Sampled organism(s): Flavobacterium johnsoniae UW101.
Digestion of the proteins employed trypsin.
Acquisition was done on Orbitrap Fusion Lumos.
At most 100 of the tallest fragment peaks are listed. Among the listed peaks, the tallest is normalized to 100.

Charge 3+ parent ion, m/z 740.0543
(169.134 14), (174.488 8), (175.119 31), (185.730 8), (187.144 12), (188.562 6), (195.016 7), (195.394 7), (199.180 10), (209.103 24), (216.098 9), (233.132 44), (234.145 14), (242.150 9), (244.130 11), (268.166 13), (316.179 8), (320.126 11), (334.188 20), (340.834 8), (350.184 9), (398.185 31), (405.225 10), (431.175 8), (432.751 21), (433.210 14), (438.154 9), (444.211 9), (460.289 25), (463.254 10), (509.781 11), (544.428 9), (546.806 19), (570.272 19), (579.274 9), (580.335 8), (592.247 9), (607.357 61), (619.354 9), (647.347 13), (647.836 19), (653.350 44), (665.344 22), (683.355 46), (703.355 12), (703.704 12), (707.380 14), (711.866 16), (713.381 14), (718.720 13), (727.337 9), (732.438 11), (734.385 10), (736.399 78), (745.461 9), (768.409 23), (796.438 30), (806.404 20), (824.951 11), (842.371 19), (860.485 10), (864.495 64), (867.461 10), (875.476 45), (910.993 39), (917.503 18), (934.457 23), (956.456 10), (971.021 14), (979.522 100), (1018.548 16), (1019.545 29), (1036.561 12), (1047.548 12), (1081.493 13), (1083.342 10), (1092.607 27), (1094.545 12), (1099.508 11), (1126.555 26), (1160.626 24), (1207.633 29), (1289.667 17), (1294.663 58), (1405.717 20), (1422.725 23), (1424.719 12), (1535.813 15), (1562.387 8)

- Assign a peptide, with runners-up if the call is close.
  M[Oxidation]IHATILQSDLDKEFSVVR
ID confidence: near certain
Other candidates: none in contention

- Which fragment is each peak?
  [(979.522, "y8"), (736.399, "y6"), (864.495, "y7"), (607.357, "y5"), (1294.663, "y11"), (683.355, "b6"), (875.476, "y15^2"), (233.132, "a2"), (653.350, "y17^3"), (910.993, "y16^2"), (175.119, "y1"), (398.185, "b3"), (796.438, "b7"), (1207.633, "y10"), (1092.607, "y9"), (1126.555, "b10"), (460.289, "y4"), (209.103, "internal-HA"), (768.409, "y13^2"), (1422.725, "y12"), (665.344, "b6-H2O"), (432.751, "y7^2"), (806.404, "b14^2"), (334.188, "b3-CH4SO"), (647.836, "y11^2"), (570.272, "b5"), (546.806, "y9^2"), (711.866, "y12^2"), (1535.813, "y13"), (718.720, "precursor-CH4SO^3"), (703.355, "y12-NH3^2"), (244.130, "internal-DK"), (732.438, "b7-CH4SO"), (824.951, "y14^2"), (405.225, "b4-CH4SO"), (734.385, "precursor-NH3^3"), (444.211, "internal-LQSD"), (619.354, "b6-CH4SO"), (242.150, "internal-LQ"), (216.098, "internal-QS"), (431.175, "internal-SDLD")]